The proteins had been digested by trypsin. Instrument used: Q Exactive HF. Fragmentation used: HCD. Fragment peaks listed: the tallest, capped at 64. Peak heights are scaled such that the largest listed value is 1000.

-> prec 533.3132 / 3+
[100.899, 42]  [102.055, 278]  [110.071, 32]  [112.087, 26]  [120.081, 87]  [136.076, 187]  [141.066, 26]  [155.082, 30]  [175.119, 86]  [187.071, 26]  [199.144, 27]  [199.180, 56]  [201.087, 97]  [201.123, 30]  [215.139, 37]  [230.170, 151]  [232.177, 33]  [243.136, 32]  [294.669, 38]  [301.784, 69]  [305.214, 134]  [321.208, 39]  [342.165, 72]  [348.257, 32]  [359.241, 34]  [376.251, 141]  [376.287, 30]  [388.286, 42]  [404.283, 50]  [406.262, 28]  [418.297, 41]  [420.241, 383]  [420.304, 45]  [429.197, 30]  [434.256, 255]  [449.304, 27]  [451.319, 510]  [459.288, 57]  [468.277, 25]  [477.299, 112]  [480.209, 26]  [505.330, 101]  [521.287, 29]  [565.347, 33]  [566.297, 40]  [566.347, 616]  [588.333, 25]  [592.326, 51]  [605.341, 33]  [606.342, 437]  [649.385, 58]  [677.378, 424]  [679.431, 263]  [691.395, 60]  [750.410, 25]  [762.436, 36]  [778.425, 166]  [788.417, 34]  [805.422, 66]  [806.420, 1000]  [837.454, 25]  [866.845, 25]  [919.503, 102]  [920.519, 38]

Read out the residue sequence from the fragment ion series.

Precursor record: m/z 533.3132 | charge 3+ | neutral mass 1596.918 Da.

Starting from water plus a proton (19.018), the y series reads from the C-terminus:
y1 451.319: +432.301 = K(+304.21)
y2 566.347: +115.028 = D
y3 679.431: +113.084 = L/I
What remains between the final y ion and the whole peptide (MH+)? 918.49 = an unread stretch

b series, read from the N-terminus, beginning at a proton (1.007):
b1 376.251: +375.244 = A with the terminal +304.21
b2 477.299: +101.048 = T
b3 606.342: +129.043 = E
b4 677.378: +71.036 = A
b5 806.420: +129.042 = E
b6 919.503: +113.083 = L/I
MH+ - H2O - last b ion: 660.41 = an unread stretch

With a calculated mass of 1596.922 Da, [TMTpro]-ATEAEILDK[TMTpro] is the matched peptide. These steps cannot tell L from I.

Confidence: 99%
Fragment matches: E immonium 102.055 | int EA 201.087 | int EI-CO 215.139 | int EI 243.136 | cleaved tag 305.214 | a1+ 348.257 | b1+ 376.251 | a2+ 449.304 | y1+ 451.319 | b2-H2O+ 459.288 | b2+ 477.299 | y2+ 566.347 | b3-H2O+ 588.333 | b3+ 606.342 | a4+ 649.385 | b4+ 677.378 | y3+ 679.431 | a5+ 778.425 | b5-H2O+ 788.417 | b5+ 806.420 | b6+ 919.503